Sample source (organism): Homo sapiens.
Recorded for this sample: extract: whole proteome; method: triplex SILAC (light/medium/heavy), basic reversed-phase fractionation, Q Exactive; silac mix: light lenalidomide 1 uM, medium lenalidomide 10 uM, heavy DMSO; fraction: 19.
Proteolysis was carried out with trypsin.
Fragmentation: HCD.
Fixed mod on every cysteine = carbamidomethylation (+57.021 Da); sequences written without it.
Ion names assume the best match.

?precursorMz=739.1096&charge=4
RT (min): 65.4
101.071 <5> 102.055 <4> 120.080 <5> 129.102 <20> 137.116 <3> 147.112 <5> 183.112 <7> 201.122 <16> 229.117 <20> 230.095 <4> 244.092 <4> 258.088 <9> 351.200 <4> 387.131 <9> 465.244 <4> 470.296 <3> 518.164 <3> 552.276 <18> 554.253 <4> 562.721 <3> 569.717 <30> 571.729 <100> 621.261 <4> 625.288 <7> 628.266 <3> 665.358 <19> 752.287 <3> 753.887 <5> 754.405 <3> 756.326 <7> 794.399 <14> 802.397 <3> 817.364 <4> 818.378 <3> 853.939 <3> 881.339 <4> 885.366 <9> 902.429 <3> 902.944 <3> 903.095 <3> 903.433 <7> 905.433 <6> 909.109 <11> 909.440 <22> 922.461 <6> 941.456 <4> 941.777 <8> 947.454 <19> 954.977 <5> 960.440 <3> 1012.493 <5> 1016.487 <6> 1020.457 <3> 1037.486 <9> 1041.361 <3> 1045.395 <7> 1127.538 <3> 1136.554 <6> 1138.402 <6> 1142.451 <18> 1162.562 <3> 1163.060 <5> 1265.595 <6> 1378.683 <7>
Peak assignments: 101.07 imm Q, 102.06 imm E, 120.08 imm F, 129.10 y1-H2O, 147.11 y1, 201.12 a2, 229.12 b2, 244.09 internal QD, 351.20 y3, 465.24 y4, 470.30 internal VKLE, 552.28 y5, 665.36 y6, 753.89 y13++, 794.40 y7, 802.40 b8, 902.94 y16-NH3++, 905.43 y8-NH3, 909.11 y25+++, 909.44 b17++, 922.46 y8, 947.45 y26+++, 954.98 y17++, 1012.49 y18++, 1016.49 b19++, 1020.46 y9-NH3, 1037.49 y9, 1136.55 y10, 1162.56 y21++, 1163.06 y21++ isotope, 1265.60 y11, 1378.68 y12
Rank 1: IDGTDKATQDSDTVKLEVDQELSNGFK (99%)
Modified residues: none; Chemical formula: C124H201N33O50; Monoisotopic mass: 2952.4200 Da; Explained intensity: 49%; Species: Homo sapiens; Order not shown by the fragments: G3-K6, A7-T8, S11-V14, G25-F26